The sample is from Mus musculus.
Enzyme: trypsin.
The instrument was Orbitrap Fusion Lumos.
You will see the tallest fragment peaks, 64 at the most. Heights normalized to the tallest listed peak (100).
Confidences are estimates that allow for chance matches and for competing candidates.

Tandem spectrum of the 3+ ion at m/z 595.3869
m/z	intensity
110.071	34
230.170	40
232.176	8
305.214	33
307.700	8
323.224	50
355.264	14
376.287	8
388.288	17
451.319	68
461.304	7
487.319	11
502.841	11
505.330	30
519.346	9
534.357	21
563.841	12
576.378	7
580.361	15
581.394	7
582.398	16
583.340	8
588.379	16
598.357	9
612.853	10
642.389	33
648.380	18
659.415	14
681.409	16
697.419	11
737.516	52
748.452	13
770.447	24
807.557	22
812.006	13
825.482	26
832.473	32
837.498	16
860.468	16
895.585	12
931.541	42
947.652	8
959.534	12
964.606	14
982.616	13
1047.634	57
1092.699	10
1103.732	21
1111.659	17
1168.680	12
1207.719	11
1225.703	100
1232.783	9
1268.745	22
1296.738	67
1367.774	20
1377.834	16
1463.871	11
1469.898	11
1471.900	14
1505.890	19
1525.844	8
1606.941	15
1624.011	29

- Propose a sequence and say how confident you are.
  (tmtpro)-K(tmtpro)PLGVETK(tmtpro)
P(correct): 99%

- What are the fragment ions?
  tag ion (305.214); y1+ (451.319); b4++ (502.841); y2-H2O+ (534.357); y3+ (681.409); b1+ (737.516); y5+ (837.498); b3+ (947.652); y7+ (1047.634); b5+ (1103.732); b6+ (1232.783)

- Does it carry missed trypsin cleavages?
  The peptide contains none.

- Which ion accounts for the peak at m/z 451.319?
  m/z 451.319 corresponds to y1+, i.e. the last residue (K), charge 1+.